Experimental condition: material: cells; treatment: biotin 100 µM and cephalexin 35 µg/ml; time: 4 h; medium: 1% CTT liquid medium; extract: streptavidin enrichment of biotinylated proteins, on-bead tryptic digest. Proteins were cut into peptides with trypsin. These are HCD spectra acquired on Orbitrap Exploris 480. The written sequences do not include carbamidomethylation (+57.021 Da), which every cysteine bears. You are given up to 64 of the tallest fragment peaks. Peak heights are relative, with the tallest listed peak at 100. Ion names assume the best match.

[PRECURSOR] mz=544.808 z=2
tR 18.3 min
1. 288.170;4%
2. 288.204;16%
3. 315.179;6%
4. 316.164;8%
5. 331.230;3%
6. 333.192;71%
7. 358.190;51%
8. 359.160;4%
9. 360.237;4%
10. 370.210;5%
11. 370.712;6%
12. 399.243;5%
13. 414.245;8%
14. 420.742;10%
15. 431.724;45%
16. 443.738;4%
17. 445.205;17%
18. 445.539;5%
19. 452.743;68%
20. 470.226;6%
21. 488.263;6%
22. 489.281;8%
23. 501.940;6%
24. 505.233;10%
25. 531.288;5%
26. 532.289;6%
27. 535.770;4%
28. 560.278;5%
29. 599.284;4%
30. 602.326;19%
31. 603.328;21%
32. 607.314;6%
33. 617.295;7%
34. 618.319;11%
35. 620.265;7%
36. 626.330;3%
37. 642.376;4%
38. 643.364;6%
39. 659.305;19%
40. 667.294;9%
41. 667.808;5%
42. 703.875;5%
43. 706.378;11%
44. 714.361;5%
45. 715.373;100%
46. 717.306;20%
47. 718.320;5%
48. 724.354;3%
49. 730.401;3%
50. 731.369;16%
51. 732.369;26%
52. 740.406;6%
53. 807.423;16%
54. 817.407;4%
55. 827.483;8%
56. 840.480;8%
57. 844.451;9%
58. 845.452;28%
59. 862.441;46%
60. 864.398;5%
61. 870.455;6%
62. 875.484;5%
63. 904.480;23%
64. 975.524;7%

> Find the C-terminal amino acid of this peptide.
Arginine, R.

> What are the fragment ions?
y6+ (715.373), y6++ (358.190), y7+ (862.441), y7++ (431.724), y5+ (618.319), y4+ (489.281), y8+ (975.524), y8++ (488.263), y3+ (360.237)

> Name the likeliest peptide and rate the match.
LLFPEEGKR (very strong, 99%)
Looks chimeric with: ELLEAQDIR, charge 2, m/z 543.79; its peaks: y2+ (288.204), y4+ (531.288), y5+ (602.326), y6+ (731.369), y7+ (844.451)